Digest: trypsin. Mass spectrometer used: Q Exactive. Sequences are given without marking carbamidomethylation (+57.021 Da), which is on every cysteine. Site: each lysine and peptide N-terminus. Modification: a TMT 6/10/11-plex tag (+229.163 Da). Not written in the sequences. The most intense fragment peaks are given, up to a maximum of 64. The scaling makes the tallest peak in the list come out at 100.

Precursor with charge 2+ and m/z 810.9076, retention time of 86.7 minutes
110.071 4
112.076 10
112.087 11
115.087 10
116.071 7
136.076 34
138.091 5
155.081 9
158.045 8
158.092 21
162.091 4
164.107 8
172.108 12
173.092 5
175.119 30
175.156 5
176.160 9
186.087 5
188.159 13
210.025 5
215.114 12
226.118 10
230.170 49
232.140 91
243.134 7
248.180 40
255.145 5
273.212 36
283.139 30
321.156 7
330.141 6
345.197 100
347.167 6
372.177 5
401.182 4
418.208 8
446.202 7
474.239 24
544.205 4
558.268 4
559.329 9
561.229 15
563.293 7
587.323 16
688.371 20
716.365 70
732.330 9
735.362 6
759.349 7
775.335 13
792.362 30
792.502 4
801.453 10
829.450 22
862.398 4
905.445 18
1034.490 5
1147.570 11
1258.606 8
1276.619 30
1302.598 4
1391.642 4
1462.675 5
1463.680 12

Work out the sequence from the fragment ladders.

The precursor is at m/z 810.9076, its charge is 2+, and its neutral mass is 1619.801 Da.

Starting from water plus a proton (19.018), the y series reads from the C-terminus:
y1 175.119: +156.101 = R
y2 232.140: +57.021 = G
y3 347.167: +115.027 = D
y 792.362: +445.195 = unidentified residues
y 905.445: +113.083 = L/I
y 1034.490: +129.045 = E
y 1147.570: +113.080 = L/I
y 1276.619: +129.049 = E
Intact peptide (MH+) less the final y ion: 344.19 = a gap consistent with D, after taking off the terminal +229.16

The b ions, taken from the N-terminus, build up from a proton (1.007):
b1 345.197: +344.190 = a gap consistent with D, after taking off the terminal +229.16
b2 474.239: +129.042 = E
b3 587.323: +113.084 = L/I
b4 716.365: +129.042 = E
b5 829.450: +113.085 = L/I

Partial sequence: <344.190>ELEL<445.195>DGR. I and L are not distinguished.

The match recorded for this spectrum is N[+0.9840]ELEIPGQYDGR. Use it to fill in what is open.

[+229.1629]-N[+0.9840] accounts for the 344.190 gap (calc. 344.190).
PGQY accounts for the 445.195 gap (calc. 445.196).
The peptide's calculated mass is 1619.799 Da.

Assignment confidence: 0.99
Fragment assignments: 112.087 = immonium R-NH3, 136.076 = immonium Y, 155.081 = internal PG, 158.092 = y1-NH3, 175.119 = y1, 186.087 = internal GQ, 215.114 = y2-NH3, 230.170 = intact tag, 232.140 = y2, 243.134 = internal EL, 283.139 = internal PGQ, 330.141 = y3-NH3, 345.197 = b1, 347.167 = y3, 372.177 = internal ELE, 446.202 = internal PGQY, 474.239 = b2, 559.329 = a3, 561.229 = internal PGQYD, 587.323 = b3, 688.371 = a4, 716.365 = b4, 775.335 = y7-NH3, 792.362 = y7, 801.453 = a5, 829.450 = b5, 905.445 = y8, 1034.490 = y9, 1147.570 = y10, 1258.606 = y11-H2O, 1276.619 = y11